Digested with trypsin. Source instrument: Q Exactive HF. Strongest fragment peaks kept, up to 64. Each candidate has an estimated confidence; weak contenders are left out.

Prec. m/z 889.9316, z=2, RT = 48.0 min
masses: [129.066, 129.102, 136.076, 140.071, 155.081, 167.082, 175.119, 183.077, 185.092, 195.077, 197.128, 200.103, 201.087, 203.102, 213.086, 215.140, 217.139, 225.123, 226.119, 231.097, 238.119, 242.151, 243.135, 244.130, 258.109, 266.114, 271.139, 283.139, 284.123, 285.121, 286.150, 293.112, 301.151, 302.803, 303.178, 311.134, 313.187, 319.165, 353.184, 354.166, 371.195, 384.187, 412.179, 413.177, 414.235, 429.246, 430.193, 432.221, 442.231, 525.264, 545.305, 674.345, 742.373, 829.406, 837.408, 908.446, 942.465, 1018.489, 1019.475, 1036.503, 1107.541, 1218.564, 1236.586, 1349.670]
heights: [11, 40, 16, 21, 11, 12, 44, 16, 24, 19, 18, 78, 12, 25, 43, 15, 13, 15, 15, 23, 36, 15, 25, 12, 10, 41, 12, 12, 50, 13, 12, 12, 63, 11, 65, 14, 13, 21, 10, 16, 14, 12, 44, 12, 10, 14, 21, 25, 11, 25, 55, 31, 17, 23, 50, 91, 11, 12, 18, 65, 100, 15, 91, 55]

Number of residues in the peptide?
Peptide length = 15 residues.

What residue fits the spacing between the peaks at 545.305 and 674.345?
Between the peaks lies a gap of 129.040, matching glutamate (E), for which the residue mass is 129.043.

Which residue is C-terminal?
R (arginine).

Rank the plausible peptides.
1. ETAQLEAQAYELEQR (0.99)

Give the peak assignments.
y(9) 1107.541, y(7) 908.446, y(10) 1236.586, internal AQ 200.103, y(2) 303.178, y(8) 1036.503, internal TAQ 301.151, y(11) 1349.670, y(4) 545.305, y(6) 837.408, b(3)-H2O 284.123, b(4)-H2O 412.179, y(1) 175.119, b(2)-H2O 213.086, y(5) 674.345, internal LE 243.135, a(2) 203.102, b(5)-H2O 525.264, y(3) 432.221, b(2) 231.097, b(4) 430.193, y(8)-NH3 1019.475, imm. Y 136.076, internal EA-H2O 183.077, internal LE-H2O 225.123, internal QL 242.151, y(10)-H2O 1218.564, internal LE-CO 215.140, internal QLE 371.195, internal AQL 313.187, y(8)-H2O 1018.489, internal TAQ-H2O 283.139, internal EA 201.087, internal YE 293.112, y(2)-NH3 286.150, internal AQA 271.139, internal AQLE 442.231, internal TAQL 414.235, internal EQ 258.109, internal QLE-H2O 353.184

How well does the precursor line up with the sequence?
Calculated m/z: 889.9314; error: +0.2 ppm.

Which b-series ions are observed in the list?
b2 and b4.

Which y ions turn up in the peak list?
y1, y2, y3, y4, y5, y6, y7, y8, y9, y10 and y11.

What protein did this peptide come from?
ATP synthase subunit 4 (An16g07290, A0A3F3RLS5, Aspergillus niger), residues 163 to 177 (not unique: other genes encoding it, 6).